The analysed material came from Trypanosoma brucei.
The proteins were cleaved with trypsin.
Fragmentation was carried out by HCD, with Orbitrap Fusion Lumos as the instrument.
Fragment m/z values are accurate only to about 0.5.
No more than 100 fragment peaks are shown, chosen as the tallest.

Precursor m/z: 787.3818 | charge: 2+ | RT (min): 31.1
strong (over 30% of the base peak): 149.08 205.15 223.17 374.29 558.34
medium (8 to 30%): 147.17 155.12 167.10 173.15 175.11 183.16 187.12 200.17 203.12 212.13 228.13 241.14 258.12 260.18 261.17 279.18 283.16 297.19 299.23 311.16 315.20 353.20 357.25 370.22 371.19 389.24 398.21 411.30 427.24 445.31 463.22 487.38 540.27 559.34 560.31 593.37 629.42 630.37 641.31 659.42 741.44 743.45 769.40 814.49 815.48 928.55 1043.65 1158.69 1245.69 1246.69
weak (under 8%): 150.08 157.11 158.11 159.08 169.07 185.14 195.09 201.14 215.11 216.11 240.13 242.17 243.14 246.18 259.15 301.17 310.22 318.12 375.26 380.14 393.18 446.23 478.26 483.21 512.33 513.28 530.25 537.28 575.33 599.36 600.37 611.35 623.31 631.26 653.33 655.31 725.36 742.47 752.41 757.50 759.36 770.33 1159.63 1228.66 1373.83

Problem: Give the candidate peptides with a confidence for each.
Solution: EAGASDDNGQAAINIK 0.99

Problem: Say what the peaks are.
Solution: 147.17 [y1], 260.18 [y2], 374.29 [y3], 487.38 [y4], 558.34 [y5], 629.42 [y6], 757.50 [y7], 814.49 [y8], 928.55 [y9], 1043.65 [y10], 1158.69 [y11], 1245.69 [y12], 623.31 [y12 2+], 1373.83 [y14], 201.14 [b2], 258.12 [b3], 243.14 [y2-NH3], 357.25 [y3-NH3], 611.35 [y6-H2O], 1228.66 [y12-NH3], 183.16 [b2-H2O], 240.13 [b3-H2O], 311.16 [b4-H2O], 398.21 [b5-H2O], 173.15 [a2], 301.17 [a4], 375.26 [y3 isotope], 559.34 [y5 isotope], 630.37 [y6 isotope], 815.48 [y8 isotope], 1159.63 [y11 isotope], 1246.69 [y12 isotope]